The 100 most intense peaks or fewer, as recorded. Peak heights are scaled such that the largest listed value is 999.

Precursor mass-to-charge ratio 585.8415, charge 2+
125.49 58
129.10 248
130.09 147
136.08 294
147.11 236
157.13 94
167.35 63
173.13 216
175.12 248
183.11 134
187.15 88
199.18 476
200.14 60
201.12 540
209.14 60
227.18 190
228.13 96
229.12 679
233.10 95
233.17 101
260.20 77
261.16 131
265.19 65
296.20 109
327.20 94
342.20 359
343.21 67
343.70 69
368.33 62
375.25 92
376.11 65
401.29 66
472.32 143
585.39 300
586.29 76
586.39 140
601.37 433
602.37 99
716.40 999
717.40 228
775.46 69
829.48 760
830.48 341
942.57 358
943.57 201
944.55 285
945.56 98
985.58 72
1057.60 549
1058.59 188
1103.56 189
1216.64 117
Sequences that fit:
1. IDILDEALLR - 0.50
2. IDLIDEALLR - 0.50
The sequence fits with Ile and with Leu.
Precursor neutral mass: 1169.668 Da
Ion assignments, taking the likeliest candidate: 175.12 y1; 199.18 IL-CO internal; 201.12 a2; 227.18 IL internal; 229.12 b2; 342.20 b3; 343.21 b3 isotope; 401.29 y3; 472.32 y4; 601.37 y5; 602.37 y5 isotope; 716.40 y6; 717.40 y6 isotope; 829.48 y7; 830.48 y7 isotope; 942.57 y8; 943.57 y8 isotope; 1057.60 y9

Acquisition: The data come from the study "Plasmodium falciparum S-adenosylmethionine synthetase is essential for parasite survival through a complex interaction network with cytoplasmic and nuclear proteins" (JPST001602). Recorded for this sample: organism: Plasmodium falciparum; strain: NF54; extract: streptavidin pull-down of biotinylated proteins; method: nanoLC-MS/MS Orbitrap Exploris 480 DDA positive mode. Proteolysis: trypsin. The fragments were produced by HCD.